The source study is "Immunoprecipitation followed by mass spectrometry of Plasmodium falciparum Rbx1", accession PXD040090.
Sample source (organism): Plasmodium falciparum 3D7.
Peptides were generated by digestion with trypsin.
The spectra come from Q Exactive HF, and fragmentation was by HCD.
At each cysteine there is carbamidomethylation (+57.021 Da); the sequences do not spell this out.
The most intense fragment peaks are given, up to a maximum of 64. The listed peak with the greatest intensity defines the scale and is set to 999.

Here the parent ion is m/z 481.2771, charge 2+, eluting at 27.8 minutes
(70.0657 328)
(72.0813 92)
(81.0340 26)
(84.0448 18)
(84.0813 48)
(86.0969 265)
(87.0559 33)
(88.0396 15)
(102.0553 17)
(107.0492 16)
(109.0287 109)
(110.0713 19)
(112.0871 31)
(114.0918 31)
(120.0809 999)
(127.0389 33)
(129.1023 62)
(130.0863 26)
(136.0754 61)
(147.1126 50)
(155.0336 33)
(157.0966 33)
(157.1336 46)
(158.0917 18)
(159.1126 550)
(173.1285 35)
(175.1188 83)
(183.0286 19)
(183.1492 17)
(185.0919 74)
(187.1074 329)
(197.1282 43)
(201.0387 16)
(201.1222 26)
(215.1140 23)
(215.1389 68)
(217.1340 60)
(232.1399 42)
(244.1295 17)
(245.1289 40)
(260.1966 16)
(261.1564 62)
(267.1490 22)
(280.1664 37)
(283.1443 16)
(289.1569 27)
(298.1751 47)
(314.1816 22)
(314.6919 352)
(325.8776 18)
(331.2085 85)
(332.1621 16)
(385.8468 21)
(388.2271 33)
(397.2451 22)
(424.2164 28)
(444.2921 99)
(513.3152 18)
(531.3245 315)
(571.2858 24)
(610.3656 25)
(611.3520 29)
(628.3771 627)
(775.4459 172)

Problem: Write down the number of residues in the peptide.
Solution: 9 residues.

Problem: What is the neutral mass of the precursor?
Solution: 960.540 Da, calculated as (m/z − 1.00728) × 2.

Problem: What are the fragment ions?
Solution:
mz,ion
175.12,y1 +R
232.14,y2 +G
331.21,y3 +V
444.29,y4 +I
531.32,y5 +S
628.38,y6 +P
314.69,y6++
775.45,y7 +F
388.23,y7++
187.11,b2 +SV
158.09,y1-NH3
215.11,y2-NH3
314.18,y3-NH3
513.32,y5-H2O
610.37,y6-H2O
611.35,y6-NH3
159.11,a2
129.10,int VG-CO
157.10,int VG
173.13,int SI-CO
185.09,int PS
201.12,int SI
217.13,int FP-CO
245.13,int FP
280.17,int PSI-H2O
298.18,int PSI
332.16,int FPS
397.25,int PSIV
70.07,immonium P
72.08,immonium V
86.10,immonium L/I
112.09,immonium R-NH3
120.08,immonium F

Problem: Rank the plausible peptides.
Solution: SVFPSIVGR
Certainty: near certain, 99%

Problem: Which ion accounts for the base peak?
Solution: Assignment for m/z 120.0809: immonium F, i.e. the immonium ion of phenylalanine.